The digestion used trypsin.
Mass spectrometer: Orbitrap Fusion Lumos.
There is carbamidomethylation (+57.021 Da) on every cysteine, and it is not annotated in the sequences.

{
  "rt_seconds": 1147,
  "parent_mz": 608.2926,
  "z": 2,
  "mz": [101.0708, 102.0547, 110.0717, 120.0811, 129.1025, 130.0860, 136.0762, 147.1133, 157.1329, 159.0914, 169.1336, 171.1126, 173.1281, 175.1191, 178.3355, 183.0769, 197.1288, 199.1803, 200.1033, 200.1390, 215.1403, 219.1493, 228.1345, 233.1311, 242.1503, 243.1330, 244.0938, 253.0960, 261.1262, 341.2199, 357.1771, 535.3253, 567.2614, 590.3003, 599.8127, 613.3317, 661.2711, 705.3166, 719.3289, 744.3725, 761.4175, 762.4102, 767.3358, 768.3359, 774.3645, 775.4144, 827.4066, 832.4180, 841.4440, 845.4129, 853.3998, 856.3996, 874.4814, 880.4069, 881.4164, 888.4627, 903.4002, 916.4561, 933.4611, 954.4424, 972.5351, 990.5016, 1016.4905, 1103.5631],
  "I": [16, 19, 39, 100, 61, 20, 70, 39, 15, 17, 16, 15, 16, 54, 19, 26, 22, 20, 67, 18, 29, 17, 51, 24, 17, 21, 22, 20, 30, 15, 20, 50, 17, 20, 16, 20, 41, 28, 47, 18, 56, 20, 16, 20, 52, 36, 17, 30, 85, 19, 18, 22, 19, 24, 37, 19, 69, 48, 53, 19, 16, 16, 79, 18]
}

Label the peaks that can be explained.
y7 1016.4905, immonium Y 136.0762, y6 903.4002, b2 200.1033, y1 175.1191, y5 774.3645, y4 661.2711, b2-NH3 183.0769, immonium E 102.0547, immonium Q 101.0708

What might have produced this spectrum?
AQIEIYYCR, probability 99%

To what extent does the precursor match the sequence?
From the calculated m/z, 608.2950, an error of -3.9 ppm follows.